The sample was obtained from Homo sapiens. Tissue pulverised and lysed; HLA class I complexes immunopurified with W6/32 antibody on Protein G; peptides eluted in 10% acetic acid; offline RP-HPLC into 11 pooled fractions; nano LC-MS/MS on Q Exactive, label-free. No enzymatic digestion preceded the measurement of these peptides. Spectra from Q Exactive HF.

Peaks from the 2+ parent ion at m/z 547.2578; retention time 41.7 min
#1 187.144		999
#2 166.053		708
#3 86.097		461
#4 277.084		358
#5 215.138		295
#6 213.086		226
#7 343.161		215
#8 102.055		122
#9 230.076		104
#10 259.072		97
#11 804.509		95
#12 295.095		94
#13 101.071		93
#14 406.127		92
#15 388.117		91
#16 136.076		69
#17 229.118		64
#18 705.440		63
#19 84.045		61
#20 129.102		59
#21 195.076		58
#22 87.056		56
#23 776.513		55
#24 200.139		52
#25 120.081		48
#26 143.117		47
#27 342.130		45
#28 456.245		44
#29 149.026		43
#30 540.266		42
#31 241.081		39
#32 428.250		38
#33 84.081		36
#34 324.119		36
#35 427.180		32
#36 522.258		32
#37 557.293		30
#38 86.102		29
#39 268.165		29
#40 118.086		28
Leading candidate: TIIDNIEEM[+15.9949] (very strong, 99%)
Modified residues: oxidation on M9
Molecular formula: C45H76N10O19S
Calculated mass: 1092.5009 Da
Bond coverage: 4 of 8
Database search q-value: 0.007
Precursor neutral mass: 1092.501 Da
Residues the ladder does not order: T1-I2, I3-N5, I6-E7
Assignments: 84.05 -> immonium E-H2O; 86.10 -> immonium L/I; 87.06 -> immonium N; 102.06 -> immonium E; 166.05 -> y_1; 187.14 -> a_2; 215.14 -> b_2; 229.12 -> internal-ID; 230.08 -> internal-DN; 277.08 -> y_2-H2O; 295.10 -> y_2; 343.16 -> internal-IDN; 406.13 -> y_3-H2O; 456.25 -> internal-IIDN; 540.27 -> b_5-NH3; 557.29 -> b_5